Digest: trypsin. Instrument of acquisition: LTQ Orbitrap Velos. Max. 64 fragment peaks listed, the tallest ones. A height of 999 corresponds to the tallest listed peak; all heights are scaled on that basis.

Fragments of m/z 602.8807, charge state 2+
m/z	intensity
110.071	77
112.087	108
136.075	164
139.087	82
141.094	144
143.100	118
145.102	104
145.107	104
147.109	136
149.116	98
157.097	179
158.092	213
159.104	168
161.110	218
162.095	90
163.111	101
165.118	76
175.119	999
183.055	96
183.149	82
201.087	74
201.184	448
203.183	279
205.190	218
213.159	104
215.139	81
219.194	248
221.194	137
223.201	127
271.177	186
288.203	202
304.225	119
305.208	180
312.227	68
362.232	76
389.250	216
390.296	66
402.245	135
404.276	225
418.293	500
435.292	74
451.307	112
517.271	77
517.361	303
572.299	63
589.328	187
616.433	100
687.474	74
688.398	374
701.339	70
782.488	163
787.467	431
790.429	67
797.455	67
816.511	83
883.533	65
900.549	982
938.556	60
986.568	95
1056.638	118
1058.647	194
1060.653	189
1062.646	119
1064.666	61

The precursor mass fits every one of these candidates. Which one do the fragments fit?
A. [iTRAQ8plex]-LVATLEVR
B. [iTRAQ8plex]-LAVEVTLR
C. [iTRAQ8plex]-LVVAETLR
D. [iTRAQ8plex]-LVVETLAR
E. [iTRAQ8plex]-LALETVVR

[iTRAQ8plex]-LVVAETLR, labeled C.

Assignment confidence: firm
Assignments:
- Imm-R-NH3, 112.087
- y1-NH3, 158.092
- y1, 175.119
- y2-NH3, 271.177
- y2, 288.203
- y3, 389.250
- b1, 418.293
- b2, 517.361
- y5-NH3, 572.299
- y5, 589.328
- b3, 616.433
- b4, 687.474
- y6, 688.398
- y7, 787.467
- b5, 816.511